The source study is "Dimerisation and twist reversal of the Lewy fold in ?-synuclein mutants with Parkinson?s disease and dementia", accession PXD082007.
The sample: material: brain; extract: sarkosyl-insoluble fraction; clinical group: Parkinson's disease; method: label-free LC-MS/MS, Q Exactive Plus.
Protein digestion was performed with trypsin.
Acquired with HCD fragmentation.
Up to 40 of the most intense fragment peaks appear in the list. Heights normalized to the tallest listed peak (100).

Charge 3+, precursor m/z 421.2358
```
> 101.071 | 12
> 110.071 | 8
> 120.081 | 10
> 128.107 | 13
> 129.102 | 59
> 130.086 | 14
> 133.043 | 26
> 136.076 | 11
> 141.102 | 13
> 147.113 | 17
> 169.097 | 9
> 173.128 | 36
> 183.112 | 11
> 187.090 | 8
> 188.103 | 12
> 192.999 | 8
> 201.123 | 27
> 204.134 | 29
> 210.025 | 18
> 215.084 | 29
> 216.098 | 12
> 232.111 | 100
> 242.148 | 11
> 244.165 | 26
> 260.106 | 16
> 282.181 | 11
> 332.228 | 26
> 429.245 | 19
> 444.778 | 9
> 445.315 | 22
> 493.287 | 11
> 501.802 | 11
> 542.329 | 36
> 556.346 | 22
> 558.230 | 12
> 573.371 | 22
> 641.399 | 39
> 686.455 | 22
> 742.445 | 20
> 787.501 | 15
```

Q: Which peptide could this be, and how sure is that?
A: C(+57.02)VNTTLQIKGK, 0.99

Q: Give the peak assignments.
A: 147.113 y1; 204.134 y2; 332.228 y3; 445.315 y4; 573.371 y5; 686.455 y6; 787.501 y7; 444.778 y8++; 501.802 y9++; 260.106 b2; 129.102 y1-H2O; 130.086 y1-NH3; 556.346 y5-NH3; 493.287 y9-NH3++; 542.329 y10-H2O++; 558.230 b5-H2O; 133.043 a1; 232.111 a2; 188.103 NT-CO internal; 216.098 NT internal; 242.148 LQ internal; 101.071 imm. Q

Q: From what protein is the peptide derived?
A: Adenylyl cyclase-associated protein 1 (CAP1, Q01518), residues 356 to 366.

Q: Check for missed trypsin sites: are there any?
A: Missed after K9; count 1.